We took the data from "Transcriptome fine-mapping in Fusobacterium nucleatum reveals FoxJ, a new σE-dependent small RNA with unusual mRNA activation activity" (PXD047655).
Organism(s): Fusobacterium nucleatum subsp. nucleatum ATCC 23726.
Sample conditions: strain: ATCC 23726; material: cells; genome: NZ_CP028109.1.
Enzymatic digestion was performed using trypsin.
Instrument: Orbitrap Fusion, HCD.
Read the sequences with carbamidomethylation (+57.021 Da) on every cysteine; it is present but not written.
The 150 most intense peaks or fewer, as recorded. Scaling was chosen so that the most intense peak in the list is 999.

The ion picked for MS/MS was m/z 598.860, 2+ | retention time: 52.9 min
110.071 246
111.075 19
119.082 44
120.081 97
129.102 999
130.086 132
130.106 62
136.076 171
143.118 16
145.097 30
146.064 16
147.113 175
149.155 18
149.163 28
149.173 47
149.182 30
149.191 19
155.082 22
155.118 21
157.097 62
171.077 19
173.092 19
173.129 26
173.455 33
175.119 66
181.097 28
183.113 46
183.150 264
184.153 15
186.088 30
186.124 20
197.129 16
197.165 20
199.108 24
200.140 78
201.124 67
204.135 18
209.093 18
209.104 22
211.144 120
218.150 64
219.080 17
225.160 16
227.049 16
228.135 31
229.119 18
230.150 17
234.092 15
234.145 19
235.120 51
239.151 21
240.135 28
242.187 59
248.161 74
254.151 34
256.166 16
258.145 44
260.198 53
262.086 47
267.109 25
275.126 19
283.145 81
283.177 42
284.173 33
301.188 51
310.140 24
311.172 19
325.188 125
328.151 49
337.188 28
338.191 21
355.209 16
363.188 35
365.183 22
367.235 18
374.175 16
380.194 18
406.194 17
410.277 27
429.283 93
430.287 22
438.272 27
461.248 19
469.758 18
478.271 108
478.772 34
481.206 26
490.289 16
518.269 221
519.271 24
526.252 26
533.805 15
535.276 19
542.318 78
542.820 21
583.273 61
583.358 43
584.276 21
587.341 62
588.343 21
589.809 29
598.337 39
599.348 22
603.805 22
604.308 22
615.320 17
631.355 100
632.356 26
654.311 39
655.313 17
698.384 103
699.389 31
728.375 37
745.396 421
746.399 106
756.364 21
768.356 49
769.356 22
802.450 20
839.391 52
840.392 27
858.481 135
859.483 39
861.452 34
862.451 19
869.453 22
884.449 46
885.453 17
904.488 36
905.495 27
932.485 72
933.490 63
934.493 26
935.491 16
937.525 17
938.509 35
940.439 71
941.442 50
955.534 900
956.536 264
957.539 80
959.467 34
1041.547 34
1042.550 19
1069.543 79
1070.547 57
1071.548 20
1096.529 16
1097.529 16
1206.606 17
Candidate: IKPINIGQASR
Confidence: very high, 99%
Close rivals: none found
PTMs: none
Chemical formula: C52H93N17O15
Monoisotopic mass: 1195.7037 Da
Intensity explained: 33%
From protein: tRNA uridine 5-carboxymethylaminomethyl modification enzyme MnmG 2 (mnmG2, Q8RI88)
Residues: 602-612
Protein's organism: Fusobacterium nucleatum
Precursor neutral mass: 1195.705 Da
Residues the ladder does not order: Q8-S10
Annotated peaks: 175.119 -> y1; 225.160 -> b2-NH3; 242.187 -> b2; 325.188 -> internal PIN; 438.272 -> internal PINI; 461.248 -> y4; 469.758 -> y9-NH3^2+; 478.271 -> y9^2+; 478.772 -> y9^2+ 13C; 518.269 -> y5; 519.271 -> y5 13C; 533.805 -> y10-NH3^2+; 542.318 -> y10^2+; 542.820 -> y10^2+ 13C; 631.355 -> y6; 632.356 -> y6 13C; 728.375 -> y7-NH3; 745.396 -> y7; 746.399 -> y7 13C; 858.481 -> y8; 859.483 -> y8 13C; 937.525 -> y9-H2O; 938.509 -> y9-NH3; 955.534 -> y9; 956.536 -> y9 13C; 957.539 -> y9 13C2